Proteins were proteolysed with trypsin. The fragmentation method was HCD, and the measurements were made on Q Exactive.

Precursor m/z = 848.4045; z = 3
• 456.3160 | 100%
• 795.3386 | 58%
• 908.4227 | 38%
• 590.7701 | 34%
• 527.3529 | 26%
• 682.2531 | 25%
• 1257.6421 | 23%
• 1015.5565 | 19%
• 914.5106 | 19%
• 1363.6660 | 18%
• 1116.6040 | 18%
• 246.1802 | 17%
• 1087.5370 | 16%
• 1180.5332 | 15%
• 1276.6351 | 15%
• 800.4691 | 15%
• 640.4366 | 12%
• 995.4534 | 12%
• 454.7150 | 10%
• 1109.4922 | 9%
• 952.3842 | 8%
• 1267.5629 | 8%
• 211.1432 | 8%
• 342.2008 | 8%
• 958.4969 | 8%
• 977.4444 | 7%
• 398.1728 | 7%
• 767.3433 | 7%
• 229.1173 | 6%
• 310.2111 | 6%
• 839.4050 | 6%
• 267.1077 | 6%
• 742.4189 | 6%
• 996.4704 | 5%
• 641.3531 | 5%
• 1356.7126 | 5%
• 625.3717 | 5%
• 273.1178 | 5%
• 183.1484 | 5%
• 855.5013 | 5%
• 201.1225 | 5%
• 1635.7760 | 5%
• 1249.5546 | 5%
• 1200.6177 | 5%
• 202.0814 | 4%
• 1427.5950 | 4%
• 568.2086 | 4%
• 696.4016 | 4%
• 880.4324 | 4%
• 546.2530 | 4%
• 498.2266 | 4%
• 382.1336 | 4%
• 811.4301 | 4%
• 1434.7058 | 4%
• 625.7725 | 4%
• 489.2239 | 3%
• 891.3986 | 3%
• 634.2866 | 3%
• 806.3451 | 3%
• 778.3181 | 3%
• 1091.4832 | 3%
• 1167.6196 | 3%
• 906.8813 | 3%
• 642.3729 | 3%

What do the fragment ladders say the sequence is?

The precursor's neutral mass is 2542.192 Da, given m/z 848.4045 and charge 3+.

Start at 19.018 (water plus a proton) and follow the y series from the C-terminus:
y2 246.1802: +227.1624 = possibly K + V (order not shown)
y4 456.3160: +210.1358 = possibly L/I + P (order not shown)
y5 527.3529: +71.0369 = A
y6 640.4366: +113.0837 = L/I
y7 800.4691: +160.0325 = C(+57.02)
y8 914.5106: +114.0415 = N
y9 1015.5565: +101.0459 = T
y10 1116.6040: +101.0475 = T
y11 1276.6351: +160.0311 = C(+57.02)
y12 1363.6660: +87.0309 = S
y13 1434.7058: +71.0398 = A
y15 1635.7760: +201.0702 = possibly N + S (order not shown)
How far from the last y ion to MH+? 907.42 = a stretch that the mass alone does not identify

We read the b series from the N-terminus, starting from a proton (1.007):
b2 267.1077: +266.1004 = possibly E + H (order not shown)
b3 382.1336: +115.0259 = D
b4 568.2086: +186.0750 = W
b5 682.2531: +114.0445 = N
b6 795.3386: +113.0855 = L/I
b7 908.4227: +113.0841 = L/I
b8 995.4534: +87.0307 = S
b9 1109.4922: +114.0388 = N
b10 1180.5332: +71.0410 = A
b11 1267.5629: +87.0297 = S
b12 1427.5950: +160.0321 = C(+57.02)

These steps get as far as [266.1004]DWNLLSNASC[+57.0215]TTNC[+57.0215]LA[210.1358][227.1624], leaving the gaps open. Mass does not tell L from I, so L stands for either.

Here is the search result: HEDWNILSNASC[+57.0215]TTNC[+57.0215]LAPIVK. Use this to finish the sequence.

- HE: calculated 266.102, observed 266.1004
- PI: calculated 210.137, observed 210.1358
- VK: calculated 227.163, observed 227.1624
Whole peptide: calculated 2542.194 Da, measured 2542.192.

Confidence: near certain, 99%
Fragment matches: {"y2": 246.18, "y4": 456.32, "y5": 527.35, "y6": 640.44, "y7": 800.47, "y8": 914.51, "y9": 1015.56, "y10": 1116.60, "y11": 1276.64, "y12": 1363.67, "y13": 1434.71, "y15": 1635.78, "b2": 267.11, "b3": 382.13, "b4": 568.21, "b5": 682.25, "b6": 795.34, "b6^2": 398.17, "b7": 908.42, "b7^2": 454.72, "b8": 995.45, "b8^2": 498.23, "b9": 1109.49, "b10": 1180.53, "b10^2": 590.77, "b11": 1267.56, "b11^2": 634.29, "b12": 1427.60, "b16^2": 952.38, "b6-NH3": 778.32, "b7-NH3": 891.40, "b8-H2O": 977.44, "b8-H2O^2": 489.22, "b9-H2O": 1091.48, "b11-H2O": 1249.55, "b11-NH3^2": 625.77, "b14-H2O^2": 806.35, "a6": 767.34, "a7": 880.43, "internal PI-CO": 183.15, "internal LS": 201.12, "internal SN": 202.08, "internal PI": 211.14, "internal SNA": 273.12, "internal PIV": 310.21}